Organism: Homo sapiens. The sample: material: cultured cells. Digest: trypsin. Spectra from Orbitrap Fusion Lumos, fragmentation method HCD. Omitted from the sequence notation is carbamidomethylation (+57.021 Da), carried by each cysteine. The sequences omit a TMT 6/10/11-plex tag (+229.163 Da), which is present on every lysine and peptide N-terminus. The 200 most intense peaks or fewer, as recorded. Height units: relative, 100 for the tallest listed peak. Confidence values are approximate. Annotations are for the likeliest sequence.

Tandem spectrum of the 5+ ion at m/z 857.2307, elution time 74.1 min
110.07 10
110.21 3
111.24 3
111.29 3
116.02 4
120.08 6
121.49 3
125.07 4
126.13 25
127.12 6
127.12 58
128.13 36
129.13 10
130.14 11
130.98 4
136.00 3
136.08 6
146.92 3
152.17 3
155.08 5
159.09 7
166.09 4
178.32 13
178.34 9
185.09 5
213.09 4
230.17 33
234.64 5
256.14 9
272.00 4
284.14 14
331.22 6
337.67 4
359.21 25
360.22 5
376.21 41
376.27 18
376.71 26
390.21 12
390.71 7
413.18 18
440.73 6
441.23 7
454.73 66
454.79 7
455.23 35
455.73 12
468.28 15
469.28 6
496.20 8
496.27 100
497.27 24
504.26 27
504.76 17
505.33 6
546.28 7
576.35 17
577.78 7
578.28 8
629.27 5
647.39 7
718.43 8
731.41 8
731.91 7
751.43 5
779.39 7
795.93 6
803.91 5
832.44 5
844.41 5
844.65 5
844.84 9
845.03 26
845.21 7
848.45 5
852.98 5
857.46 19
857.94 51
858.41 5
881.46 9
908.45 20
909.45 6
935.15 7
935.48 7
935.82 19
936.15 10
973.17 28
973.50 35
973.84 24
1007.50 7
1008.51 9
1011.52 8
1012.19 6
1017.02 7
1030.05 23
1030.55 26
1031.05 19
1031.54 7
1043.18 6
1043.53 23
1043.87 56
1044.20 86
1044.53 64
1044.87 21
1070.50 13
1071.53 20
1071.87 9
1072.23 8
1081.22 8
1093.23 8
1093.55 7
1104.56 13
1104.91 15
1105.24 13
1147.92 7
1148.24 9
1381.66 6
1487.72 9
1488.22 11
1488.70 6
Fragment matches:
* 110.07 = imm(H)
* 120.08 = imm(F)
* 126.13 = reporter
* 127.12 = reporter
* 128.13 = reporter
* 129.13 = reporter
* 130.14 = reporter
* 136.08 = imm(Y)
* 159.09 = imm(W)
* 185.09 = int PD-CO
* 213.09 = int PD
* 230.17 = tag ion
* 256.14 = int PW-CO
* 284.14 = int PW
* 331.22 = a1+
* 359.21 = b1+
* 360.22 = b1+ isotope
* 376.27 = y1+
* 390.21 = b4++
* 390.71 = b4++ isotope
* 413.18 = int PWE
* 454.73 = b5++
* 455.23 = b5++ isotope
* 455.73 = b5++ 2nd isotope
* 468.28 = a2+
* 469.28 = a2+ isotope
* 496.27 = b2+
* 497.27 = b2+ isotope
* 504.26 = b6++
* 504.76 = b6++ isotope
* 505.33 = y2+
* 576.35 = y3+
* 577.78 = b7++
* 578.28 = b7++ isotope
* 647.39 = y4+
* 718.43 = y5+
* 731.41 = y9++
* 731.91 = y9++ isotope
* 779.39 = b4+
* 795.93 = y10++
* 908.45 = b5+
* 909.45 = b5+ isotope
* 935.15 = y19+++
* 1007.50 = b6+
* 1030.05 = y14++
* 1030.55 = y14++ isotope
* 1031.05 = y14++ 2nd isotope
* 1043.53 = y22+++
* 1043.87 = y22+++ isotope
* 1044.20 = y22+++ 2nd isotope
* 1044.53 = y22+++ 3rd isotope
* 1104.56 = y8+
Hits:
#1 EHPWEVM[+15.9949]PDLYFYRDPEEIEKEEQAAAEK, probability 0.99
Modifications: oxidation on M7; Monoisotopic mass: 4281.1185 Da; Mass error: -0.3 ppm; Explained intensity: 60%; Observed mass: 4281.117 Da